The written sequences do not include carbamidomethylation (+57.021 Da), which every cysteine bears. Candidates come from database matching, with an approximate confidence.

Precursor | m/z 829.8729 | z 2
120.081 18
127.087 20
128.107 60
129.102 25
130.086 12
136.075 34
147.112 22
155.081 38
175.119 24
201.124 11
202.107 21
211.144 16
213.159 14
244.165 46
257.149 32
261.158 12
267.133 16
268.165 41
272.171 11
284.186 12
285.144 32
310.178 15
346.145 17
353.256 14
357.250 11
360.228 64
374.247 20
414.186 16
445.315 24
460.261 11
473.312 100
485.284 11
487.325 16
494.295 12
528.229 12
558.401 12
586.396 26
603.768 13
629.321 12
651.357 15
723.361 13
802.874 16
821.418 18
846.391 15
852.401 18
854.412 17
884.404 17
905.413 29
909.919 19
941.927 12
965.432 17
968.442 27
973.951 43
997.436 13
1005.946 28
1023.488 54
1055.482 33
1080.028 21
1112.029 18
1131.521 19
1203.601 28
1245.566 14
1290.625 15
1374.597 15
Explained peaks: 128.107 -> a(1); 129.102 -> y(1)-18; 130.086 -> y(1)-17; 136.075 -> immonium Y; 147.112 -> y(1); 257.149 -> a(2); 267.133 -> b(2)-18; 285.144 -> b(2); 310.178 -> y(2); 414.186 -> b(3); 494.295 -> y(4); 528.229 -> b(4); 723.361 -> y(6); 854.412 -> y(7); 968.442 -> y(8); 1131.521 -> y(9); 1245.566 -> y(10); 1374.597 -> y(11)
Proposed peptides:
1. [Acetyl]-LEENYNMNDALYK - favoured

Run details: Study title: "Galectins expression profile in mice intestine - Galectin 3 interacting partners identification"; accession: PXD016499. Origin (species): Mus musculus. Sample details: strain: C57BL/6; material: jejunum enterocytes. Proteolysis was carried out with trypsin. The fragments were produced by HCD.